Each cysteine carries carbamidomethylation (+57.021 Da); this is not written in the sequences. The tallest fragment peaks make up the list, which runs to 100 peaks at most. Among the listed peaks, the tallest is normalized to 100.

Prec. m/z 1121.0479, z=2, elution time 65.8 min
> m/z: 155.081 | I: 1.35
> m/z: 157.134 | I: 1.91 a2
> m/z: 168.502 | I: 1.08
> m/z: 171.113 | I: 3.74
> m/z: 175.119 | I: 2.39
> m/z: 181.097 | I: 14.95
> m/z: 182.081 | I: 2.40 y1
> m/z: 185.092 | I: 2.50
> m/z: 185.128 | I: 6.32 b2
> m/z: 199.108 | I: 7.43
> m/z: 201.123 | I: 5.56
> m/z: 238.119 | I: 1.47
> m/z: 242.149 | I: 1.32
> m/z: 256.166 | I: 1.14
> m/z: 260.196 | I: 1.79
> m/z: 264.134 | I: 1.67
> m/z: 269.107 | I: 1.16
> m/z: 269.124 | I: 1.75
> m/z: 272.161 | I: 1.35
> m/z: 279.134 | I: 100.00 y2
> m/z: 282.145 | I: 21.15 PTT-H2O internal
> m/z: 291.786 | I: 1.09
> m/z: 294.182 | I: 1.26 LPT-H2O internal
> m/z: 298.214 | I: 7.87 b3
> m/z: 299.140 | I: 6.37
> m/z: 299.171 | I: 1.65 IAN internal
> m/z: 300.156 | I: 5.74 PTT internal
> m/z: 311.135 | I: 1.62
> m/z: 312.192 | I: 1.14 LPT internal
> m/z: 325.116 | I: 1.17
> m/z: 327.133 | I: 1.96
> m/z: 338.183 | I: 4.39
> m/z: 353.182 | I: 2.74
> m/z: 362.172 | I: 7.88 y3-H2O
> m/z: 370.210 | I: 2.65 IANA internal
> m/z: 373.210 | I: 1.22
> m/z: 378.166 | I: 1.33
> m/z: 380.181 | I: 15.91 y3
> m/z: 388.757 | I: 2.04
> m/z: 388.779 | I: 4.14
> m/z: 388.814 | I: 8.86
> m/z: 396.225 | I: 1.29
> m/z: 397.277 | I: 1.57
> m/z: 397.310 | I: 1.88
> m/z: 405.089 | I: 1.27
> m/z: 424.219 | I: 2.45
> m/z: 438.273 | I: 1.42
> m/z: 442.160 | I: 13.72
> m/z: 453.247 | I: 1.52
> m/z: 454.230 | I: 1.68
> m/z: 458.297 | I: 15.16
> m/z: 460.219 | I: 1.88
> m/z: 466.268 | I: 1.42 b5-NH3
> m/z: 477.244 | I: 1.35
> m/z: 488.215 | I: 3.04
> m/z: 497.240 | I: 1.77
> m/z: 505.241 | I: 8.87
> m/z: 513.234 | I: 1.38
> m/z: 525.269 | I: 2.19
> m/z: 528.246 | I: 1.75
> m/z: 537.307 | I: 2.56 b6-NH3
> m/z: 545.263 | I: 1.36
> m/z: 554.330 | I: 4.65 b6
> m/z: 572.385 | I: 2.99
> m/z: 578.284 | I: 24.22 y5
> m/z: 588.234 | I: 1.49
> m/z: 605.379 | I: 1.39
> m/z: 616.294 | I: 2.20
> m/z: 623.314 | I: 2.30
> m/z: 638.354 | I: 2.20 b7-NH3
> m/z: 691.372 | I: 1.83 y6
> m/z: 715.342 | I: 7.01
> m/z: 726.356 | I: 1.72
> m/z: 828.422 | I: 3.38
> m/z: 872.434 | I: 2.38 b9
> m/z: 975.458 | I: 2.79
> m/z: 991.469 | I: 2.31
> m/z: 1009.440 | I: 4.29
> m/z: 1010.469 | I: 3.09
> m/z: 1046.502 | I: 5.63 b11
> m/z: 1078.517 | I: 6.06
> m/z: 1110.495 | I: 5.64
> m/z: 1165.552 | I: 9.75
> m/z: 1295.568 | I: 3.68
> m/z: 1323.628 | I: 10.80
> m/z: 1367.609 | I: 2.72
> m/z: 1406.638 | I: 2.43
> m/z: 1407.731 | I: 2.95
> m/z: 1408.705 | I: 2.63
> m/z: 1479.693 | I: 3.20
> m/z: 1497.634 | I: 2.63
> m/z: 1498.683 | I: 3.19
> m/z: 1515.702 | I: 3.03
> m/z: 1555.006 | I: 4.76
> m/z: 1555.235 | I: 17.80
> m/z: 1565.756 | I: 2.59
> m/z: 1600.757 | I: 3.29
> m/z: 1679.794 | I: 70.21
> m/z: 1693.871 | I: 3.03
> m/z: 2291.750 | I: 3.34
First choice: AIIANATGCSSIYGGNLPTTPY
How sure: probable
Modifications: only the fixed ones
Mass error: +1.3 ppm
Bond coverage: 10 of 21
Order taken from the database: A1-I2, A4-A6, T7-C9, I12-N16, P18-T19

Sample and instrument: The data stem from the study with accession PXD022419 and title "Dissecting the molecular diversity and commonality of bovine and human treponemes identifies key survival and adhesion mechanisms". Conditions of this sample: organism: Treponema phagedenis; material: cell pellet. Proteins were cut into peptides with trypsin. MS instrument: Q Exactive.